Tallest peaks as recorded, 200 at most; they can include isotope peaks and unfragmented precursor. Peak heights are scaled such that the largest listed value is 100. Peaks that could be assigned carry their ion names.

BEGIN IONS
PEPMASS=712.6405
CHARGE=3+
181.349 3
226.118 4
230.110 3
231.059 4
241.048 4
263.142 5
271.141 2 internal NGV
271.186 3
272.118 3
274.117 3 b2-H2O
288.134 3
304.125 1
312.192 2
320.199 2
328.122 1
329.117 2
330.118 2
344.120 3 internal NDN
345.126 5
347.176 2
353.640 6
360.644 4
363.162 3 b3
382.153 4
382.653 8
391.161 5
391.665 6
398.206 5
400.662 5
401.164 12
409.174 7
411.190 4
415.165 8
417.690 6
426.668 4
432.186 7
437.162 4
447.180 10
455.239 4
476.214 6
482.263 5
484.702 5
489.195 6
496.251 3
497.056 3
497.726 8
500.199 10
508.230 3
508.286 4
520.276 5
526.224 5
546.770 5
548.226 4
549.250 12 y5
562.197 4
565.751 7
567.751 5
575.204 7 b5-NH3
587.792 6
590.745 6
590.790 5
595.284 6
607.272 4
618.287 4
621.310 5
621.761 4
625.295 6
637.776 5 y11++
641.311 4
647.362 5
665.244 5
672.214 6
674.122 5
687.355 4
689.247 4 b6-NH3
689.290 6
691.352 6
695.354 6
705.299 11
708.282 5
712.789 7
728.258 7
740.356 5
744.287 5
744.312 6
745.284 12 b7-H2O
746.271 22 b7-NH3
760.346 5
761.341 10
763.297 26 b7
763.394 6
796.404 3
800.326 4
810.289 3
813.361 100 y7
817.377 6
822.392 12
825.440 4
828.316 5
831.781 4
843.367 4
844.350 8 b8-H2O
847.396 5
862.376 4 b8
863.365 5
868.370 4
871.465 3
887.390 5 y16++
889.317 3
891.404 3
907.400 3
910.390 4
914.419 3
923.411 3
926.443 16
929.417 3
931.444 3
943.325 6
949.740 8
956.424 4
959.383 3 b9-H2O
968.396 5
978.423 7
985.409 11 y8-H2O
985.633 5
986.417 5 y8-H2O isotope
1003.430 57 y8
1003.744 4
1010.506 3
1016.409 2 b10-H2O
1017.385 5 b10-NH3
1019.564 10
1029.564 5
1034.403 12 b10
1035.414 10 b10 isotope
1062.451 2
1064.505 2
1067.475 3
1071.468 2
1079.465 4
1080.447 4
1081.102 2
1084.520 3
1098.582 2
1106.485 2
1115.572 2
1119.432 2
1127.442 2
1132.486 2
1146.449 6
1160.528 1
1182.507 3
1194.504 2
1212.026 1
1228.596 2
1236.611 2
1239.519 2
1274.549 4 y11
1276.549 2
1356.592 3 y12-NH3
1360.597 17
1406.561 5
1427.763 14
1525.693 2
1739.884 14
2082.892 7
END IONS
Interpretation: QYANDNGVDGVW[Trp->Kynurenin]TYDDATK
Confidence: 40%
Close rivals: something else (confidence 60%)

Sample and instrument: Material from Rattus norvegicus was analysed. Sample conditions: material: mesenteric artery; extract: anti-acetylated tubulin immunoprecipitation, trypsin and Glu-C digest. Proteins were cut into peptides with trypsin. The instrument used was timsTOF Pro. These are deconvoluted peaks, so an ion of higher charge, the precursor included, can appear at its 1+ m/z.